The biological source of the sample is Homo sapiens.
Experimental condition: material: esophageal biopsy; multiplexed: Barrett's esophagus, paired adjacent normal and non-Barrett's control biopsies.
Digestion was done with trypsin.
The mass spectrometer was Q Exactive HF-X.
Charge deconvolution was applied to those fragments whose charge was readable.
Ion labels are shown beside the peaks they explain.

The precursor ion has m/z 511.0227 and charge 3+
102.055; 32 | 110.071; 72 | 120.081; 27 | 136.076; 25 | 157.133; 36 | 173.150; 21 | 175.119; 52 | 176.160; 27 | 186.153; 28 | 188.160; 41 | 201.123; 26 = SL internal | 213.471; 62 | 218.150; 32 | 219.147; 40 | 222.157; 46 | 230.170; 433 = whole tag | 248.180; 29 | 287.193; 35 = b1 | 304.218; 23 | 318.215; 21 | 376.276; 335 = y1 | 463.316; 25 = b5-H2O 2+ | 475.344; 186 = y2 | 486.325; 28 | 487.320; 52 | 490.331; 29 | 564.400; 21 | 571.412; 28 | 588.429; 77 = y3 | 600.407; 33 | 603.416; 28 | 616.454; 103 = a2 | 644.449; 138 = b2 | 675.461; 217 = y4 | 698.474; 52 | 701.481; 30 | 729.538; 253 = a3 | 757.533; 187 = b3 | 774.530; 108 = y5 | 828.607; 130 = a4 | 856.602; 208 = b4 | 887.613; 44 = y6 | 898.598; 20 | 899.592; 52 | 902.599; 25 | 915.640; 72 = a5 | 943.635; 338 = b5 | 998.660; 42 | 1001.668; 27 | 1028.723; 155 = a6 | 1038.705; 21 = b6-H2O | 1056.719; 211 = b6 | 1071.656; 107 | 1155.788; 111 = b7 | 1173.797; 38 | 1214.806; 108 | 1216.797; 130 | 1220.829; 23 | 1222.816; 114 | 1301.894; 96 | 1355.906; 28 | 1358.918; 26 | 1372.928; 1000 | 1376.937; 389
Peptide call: [+229.1629]-GK[+229.1629]IVSLVK[+229.1629]
Confidence in the match: 99%
Chemical formula: C63[13C]12H134N13[15N]3O16; Precursor error: -1.0 ppm; Share of listed intensity explained: 52%; Bonds covered: 7 of 7; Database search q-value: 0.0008; Organism: Homo sapiens; Order not fixed by the main ion series: none